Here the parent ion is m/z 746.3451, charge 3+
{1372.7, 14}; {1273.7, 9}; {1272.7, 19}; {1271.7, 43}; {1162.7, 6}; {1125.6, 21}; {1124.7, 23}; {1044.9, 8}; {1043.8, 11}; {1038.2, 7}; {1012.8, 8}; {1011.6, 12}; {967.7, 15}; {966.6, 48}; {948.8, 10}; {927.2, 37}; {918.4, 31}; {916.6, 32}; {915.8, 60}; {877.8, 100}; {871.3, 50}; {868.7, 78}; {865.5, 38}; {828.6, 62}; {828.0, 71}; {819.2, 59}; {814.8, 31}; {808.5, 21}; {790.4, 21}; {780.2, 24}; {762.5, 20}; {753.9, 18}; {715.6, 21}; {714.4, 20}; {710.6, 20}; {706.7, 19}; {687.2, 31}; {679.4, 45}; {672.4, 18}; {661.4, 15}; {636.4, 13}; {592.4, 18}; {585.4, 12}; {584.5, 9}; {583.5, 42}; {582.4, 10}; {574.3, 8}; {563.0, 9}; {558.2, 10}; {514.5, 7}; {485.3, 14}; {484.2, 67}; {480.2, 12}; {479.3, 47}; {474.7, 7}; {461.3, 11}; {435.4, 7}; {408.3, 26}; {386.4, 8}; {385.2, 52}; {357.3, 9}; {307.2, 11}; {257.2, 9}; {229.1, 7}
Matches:
1. C(+39.99)LQVVMC(+57.02)HLFTGESLATC(+57.02)K [70%]
Neutral mass: 2236.013 Da
Fragment ions:
307.2,y2
408.3,y3
479.3,y4
592.4,y5
679.4,y6
808.5,y7
865.5,y8
966.6,y9
762.5,y13 2+
828.0,y14 2+
877.8,y15 2+
585.4,y15 3+
927.2,y16 2+
257.2,b2
385.2,b3
583.5,b5
714.4,b6
1011.6,b8
1124.7,b9
563.0,b9 2+
1271.7,b10
636.4,b10 2+
1372.7,b11
687.2,b11 2+
715.6,b12 2+
780.2,b13 2+
915.8,b16 2+
461.3,y4-H2O
790.4,y7-H2O
474.7,y9-H2O 2+
229.1,a2
357.3,a3
484.2,y9 2+ or b4
661.4,y6-H2O or y17 3+
386.4,b3 M+1
480.2,y4 M+1
584.5,b5 M+1
967.7,y9 M+1
1012.8,b8 M+1
1272.7,b10 M+1

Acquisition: Biological source: Homo sapiens. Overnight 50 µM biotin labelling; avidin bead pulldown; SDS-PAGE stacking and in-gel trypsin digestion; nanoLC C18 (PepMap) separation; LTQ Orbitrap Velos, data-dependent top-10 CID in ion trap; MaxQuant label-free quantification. Experimental condition: strain: MDA-MB-231; material: cells; extract: avidin pulldown of biotinylated proteins. Proteins were subjected to digestion with trypsin. Mass spectrometer used: LTQ Orbitrap Velos. Fragments were measured at unit resolution, so match them within 0.5 m/z.